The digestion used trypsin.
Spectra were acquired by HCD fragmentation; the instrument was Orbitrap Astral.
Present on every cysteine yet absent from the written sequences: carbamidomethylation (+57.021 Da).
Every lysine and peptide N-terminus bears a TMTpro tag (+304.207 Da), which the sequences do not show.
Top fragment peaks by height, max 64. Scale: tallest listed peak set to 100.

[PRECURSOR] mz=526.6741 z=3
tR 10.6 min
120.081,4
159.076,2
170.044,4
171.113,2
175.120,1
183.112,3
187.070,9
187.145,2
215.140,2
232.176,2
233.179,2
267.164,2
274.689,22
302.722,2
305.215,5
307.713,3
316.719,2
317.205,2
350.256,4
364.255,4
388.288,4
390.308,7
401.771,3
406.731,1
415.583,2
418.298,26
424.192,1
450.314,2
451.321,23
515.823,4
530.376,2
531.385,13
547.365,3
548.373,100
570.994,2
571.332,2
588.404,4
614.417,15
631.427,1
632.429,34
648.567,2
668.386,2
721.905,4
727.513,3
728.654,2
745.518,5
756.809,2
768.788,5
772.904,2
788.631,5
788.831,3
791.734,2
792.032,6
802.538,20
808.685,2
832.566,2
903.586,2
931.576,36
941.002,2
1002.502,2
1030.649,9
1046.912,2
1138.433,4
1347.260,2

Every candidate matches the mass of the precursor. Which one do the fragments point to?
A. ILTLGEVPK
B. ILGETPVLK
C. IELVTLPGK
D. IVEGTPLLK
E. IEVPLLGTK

A
Count of matched b and y ions: 10 for A, 4 for B, 2 for C, 2 for D and 2 for E.

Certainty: 0.99
Peaks accounted for: 159.076 [internal GE-CO] | 171.113 [internal LG] | 187.070 [internal GE] | 187.145 [internal LT-CO] | 215.140 [internal LT] | 274.689 [y2++] | 305.215 [tag ion] | 390.308 [a1] | 418.298 [b1] | 451.321 [y1] | 531.385 [b2] | 548.373 [y2] | 614.417 [b3-H2O] | 632.429 [b3] | 727.513 [b4-H2O] | 745.518 [b4] | 802.538 [b5] | 903.586 [a6] | 931.576 [b6] | 1030.649 [b7]